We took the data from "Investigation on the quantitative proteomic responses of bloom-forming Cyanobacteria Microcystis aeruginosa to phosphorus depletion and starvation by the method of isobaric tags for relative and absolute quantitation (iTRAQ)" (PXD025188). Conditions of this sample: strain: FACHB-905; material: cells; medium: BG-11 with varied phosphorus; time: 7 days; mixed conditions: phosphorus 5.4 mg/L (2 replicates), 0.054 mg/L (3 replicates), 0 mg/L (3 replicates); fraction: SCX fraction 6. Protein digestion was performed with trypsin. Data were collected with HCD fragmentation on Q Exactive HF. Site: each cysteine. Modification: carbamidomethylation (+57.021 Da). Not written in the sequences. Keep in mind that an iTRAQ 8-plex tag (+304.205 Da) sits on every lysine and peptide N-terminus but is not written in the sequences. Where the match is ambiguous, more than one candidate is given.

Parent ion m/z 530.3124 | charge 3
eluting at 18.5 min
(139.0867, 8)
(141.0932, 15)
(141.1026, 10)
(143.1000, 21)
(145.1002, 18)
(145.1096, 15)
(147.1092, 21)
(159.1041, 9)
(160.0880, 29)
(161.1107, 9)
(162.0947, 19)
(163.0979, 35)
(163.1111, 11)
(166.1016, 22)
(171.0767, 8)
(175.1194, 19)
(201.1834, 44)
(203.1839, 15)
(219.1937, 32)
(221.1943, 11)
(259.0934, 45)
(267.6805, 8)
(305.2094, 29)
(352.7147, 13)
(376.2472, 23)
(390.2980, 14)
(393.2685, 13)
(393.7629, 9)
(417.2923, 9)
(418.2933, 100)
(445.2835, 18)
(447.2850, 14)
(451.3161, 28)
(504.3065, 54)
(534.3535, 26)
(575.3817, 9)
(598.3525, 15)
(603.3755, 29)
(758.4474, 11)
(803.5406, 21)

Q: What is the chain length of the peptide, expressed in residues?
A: It has 10 residues.

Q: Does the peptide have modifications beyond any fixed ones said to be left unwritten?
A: Yes, this peptide has oxidation on M9.

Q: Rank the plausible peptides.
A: AAGVTSTVM(+15.99)K 0.99

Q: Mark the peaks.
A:
y1: 451.3161
y2: 598.3525
b1: 376.2472
b2: 447.2850
b3: 504.3065
b4: 603.3755
y2-CH4SO: 534.3535
a4: 575.3817
tag ion: 305.2094